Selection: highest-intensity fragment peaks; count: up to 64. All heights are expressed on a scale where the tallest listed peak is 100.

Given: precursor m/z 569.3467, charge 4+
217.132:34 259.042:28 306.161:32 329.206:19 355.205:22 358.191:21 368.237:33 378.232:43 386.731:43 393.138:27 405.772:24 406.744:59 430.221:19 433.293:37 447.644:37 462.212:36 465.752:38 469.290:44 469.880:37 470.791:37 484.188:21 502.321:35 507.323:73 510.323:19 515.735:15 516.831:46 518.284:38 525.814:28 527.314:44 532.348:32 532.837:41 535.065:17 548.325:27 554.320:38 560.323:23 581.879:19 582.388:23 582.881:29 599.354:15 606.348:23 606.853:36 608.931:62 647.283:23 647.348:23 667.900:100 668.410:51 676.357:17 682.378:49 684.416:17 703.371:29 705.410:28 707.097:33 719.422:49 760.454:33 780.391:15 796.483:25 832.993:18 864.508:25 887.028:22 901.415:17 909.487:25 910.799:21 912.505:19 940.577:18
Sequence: RAEKKAAGKGDVPTKRPPVLR
Estimated probability: 0.90
Calculated mass: 2273.3444 Da; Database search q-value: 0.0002; Protein: Large ribosomal subunit protein eL8 (Rpl7a, P12970); Species: Mus musculus; Precursor neutral mass: 2273.358 Da; Order not fixed by the main ion series: R1-A6, G10-D11, P13-T14, K15-R21
Explained peaks:
667.90 y12^2+
406.74 b8^2+
378.23 b7^2+
433.29 y7^2+
470.79 b9^2+
760.45 y14^2+
532.35 y9^2+
705.41 b14^2+
606.35 b12^2+
887.03 b17-H2O^2+
581.88 y10^2+
940.58 b9
684.42 b6

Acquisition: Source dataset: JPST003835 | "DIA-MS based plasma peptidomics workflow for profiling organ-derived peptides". The sample is from Mus musculus. Recorded for this sample: material: liver; extract: endogenous peptide extract. Prep note: protease digestion skipped. Instrument | timsTOF HT.